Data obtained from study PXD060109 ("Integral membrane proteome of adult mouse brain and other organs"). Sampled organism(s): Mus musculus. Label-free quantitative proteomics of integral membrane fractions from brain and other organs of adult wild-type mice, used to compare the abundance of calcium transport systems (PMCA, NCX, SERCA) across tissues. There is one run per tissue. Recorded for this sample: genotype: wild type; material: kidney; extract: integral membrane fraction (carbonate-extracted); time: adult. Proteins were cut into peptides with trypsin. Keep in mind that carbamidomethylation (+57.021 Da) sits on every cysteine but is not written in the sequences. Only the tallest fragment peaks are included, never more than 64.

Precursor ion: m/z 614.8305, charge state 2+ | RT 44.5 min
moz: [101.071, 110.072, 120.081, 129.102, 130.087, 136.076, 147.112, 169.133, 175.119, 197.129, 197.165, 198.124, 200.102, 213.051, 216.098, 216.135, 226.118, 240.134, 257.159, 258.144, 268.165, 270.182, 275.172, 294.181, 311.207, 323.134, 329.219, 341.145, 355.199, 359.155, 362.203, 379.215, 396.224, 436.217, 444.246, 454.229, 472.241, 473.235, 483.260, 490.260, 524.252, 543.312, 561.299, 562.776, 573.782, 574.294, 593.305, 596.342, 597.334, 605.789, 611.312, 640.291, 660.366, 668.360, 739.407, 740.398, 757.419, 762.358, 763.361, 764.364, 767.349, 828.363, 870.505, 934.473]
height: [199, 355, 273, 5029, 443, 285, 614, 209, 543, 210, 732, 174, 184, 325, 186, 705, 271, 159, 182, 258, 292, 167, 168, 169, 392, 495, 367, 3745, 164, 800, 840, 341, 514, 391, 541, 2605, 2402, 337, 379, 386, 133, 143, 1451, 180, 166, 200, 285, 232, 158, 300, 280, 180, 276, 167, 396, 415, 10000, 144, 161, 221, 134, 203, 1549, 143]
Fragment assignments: 147.112: y1 +K | 275.172: y2 +Q | 362.203: y3 +S | 490.260: y4 +Q | 561.299: y5 +A | 660.366: y6 +V | 757.419: y7 +P | 379.215: y7++ | 870.505: y8 +L | 359.155: b3 +[Formyl]-DSK | 472.241: b4 +L | 668.360: b6 +PV | 129.102: y1-H2O | 130.087: y1-NH3 | 257.159: y2-H2O | 258.144: y2-NH3 | 473.235: y4-NH3 | 740.398: y7-NH3 | 213.051: b2-H2O | 341.145: b3-H2O | 454.229: b4-H2O | 444.246: a4 | 169.133: internal PV-CO | 197.129: internal PV | 198.124: internal SK-H2O | 200.102: internal AQ | 216.098: internal QS | 216.135: internal SK | 268.165: internal PVA | 311.207: internal SKL-H2O | 329.219: internal SKL | 396.224: internal PVAQ | 483.260: internal PVAQS | 611.312: internal PVAQSQ | 101.071: Q immonium
ID: [Formyl]-DSKLPVAQSQK, probability 90%
PTMs: formylation on the N-terminus
Chemical formula: C52H89N15O19
Calculated mass: 1227.6459 Da
Precursor error: +0.4 ppm
Matched intensity: 83%
Bonds covered: 8 of 10
Source protein: MICOS complex subunit Mic60 (Immt, Q8CAQ8)
Neutral mass: 1227.646 Da
Order not fixed by the main ion series: D1-K3